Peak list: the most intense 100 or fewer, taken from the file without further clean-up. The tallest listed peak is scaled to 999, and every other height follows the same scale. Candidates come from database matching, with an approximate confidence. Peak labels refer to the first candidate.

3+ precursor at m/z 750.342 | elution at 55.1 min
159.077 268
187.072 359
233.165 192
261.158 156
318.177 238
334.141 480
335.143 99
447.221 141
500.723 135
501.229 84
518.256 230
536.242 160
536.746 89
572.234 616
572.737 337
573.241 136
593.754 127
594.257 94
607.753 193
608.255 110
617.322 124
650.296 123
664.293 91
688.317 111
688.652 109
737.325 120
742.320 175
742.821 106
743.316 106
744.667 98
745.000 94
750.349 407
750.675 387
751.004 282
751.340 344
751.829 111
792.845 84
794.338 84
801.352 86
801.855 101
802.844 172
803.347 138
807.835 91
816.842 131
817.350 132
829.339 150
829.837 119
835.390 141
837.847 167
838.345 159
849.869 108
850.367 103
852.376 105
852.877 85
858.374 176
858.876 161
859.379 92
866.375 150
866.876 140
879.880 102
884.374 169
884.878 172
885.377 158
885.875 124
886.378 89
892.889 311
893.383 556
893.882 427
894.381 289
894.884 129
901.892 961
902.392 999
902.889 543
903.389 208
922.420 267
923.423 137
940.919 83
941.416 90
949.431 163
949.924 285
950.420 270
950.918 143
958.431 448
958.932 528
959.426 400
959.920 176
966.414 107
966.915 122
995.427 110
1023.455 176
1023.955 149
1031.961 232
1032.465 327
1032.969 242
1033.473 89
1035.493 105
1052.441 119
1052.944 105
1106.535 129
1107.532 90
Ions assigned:
y2 +NK	261.158
y3 +G	318.177
y5 +AE	518.256
y6 +V	617.322
y8 +SM	835.390
y9 +S	922.420
y10 +L	1035.493
y11 +A	1106.535
y15++	801.352
y16++ +N	858.374
y17++ +S	901.892
y18++ +L	958.431
y19++ +F	1031.961
y19+++	688.317
b2 +GE	187.072
b3 +F	334.141
b4 +L	447.221
y14-NH3++	742.320
y15-NH3++	792.845
y16-NH3++	849.869
y17-H2O++	892.889
y17-NH3++	893.383
y18-H2O++	949.431
y18-NH3++	949.924
y19-NH3++	1023.455
a2	159.077
b3 M+1	335.143
y19+++ M+1	688.652
y14-NH3++ M+1	742.821
y14-NH3++ M+2	743.316
y15++ M+1	801.855
y16-NH3++ M+1	850.367
y16++ M+1	858.876
y16++ M+2	859.379
y17-NH3++ M+1	893.882
y17-NH3++ M+2	894.381
y17-NH3++ M+3	894.884
y17++ M+1	902.392
y17++ M+2	902.889
y17++ M+3	903.389
y9 M+1	923.423
y18-NH3++ M+1	950.420
y18-NH3++ M+2	950.918
y18++ M+1	958.932
y18++ M+2	959.426
y18++ M+3	959.920
y19-NH3++ M+1	1023.955
y19++ M+1	1032.465
y19++ M+2	1032.969
y19++ M+3	1033.473
y11 M+1	1107.532
Matches: {"GEFLSNTQLDALSSMVAEGNK with a calcium ion in place of two protons (+37.947 Da) (unlocalised)": "90%"}

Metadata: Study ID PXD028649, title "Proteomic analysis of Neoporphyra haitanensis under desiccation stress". Sample origin: Pyropia haitanensis. Freeze-dried thalli lysed in SDT buffer, acetone-precipitated, trypsin-digested, desalted; peptides fractionated and analysed by nano-LC (Easy-nLC 1200, PepMap C18) MS/MS on an Orbitrap Fusion Lumos; label-free quantification. Sample conditions: material: thalli; treatment: desiccation to 5% relative water content. Proteolytic enzyme: trypsin. Spectra were recorded on Orbitrap Fusion Lumos using HCD fragmentation.